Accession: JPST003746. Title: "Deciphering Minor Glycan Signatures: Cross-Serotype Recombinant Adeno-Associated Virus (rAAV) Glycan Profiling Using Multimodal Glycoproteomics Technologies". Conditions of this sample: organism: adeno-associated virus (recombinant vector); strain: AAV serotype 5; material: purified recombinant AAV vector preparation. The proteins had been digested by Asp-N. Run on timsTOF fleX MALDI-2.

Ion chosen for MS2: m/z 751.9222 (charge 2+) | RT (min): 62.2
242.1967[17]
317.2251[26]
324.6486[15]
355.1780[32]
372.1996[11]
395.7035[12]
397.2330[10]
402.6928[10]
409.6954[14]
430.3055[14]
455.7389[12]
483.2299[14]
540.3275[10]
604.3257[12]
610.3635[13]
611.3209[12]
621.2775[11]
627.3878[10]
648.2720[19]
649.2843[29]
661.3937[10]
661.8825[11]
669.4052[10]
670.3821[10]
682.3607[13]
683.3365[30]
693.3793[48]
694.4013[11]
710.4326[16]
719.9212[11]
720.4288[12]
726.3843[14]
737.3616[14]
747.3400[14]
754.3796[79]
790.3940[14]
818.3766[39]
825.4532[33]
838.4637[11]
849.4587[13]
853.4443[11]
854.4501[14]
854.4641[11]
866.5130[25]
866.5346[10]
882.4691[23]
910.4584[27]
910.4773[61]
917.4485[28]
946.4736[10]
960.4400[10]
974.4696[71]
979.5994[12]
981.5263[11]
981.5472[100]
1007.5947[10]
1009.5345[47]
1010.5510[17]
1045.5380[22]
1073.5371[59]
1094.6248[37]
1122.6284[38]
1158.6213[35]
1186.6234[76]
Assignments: {"y4": 430.3055, "y13++": 694.4013, "b5": 648.2720, "b6": 747.3400, "b7": 818.3766, "b7++": 409.6954, "b8": 917.4485, "b9": 974.4696, "b10": 1073.5371, "b11": 1186.6234, "b13++": 693.3793, "b4-CH4SO": 483.2299, "b7-CH4SO": 754.3796, "b8-CH4SO": 853.4443, "b9-CH4SO": 910.4773, "b10-CH4SO": 1009.5345, "b11-CH4SO": 1122.6284, "a9": 946.4736, "a10": 1045.5380, "a11": 1158.6213, "precursor-CH4SO++": 719.9212, "precursor-CH4SO++ 13C": 720.4288}
Sequences that fit: {"DM[Oxidation]RQTVAVGVIKAV": 0.99}
Calculated monoisotopic mass: 1501.8286 Da; Matched intensity: 49%; Measured neutral mass: 1501.830 Da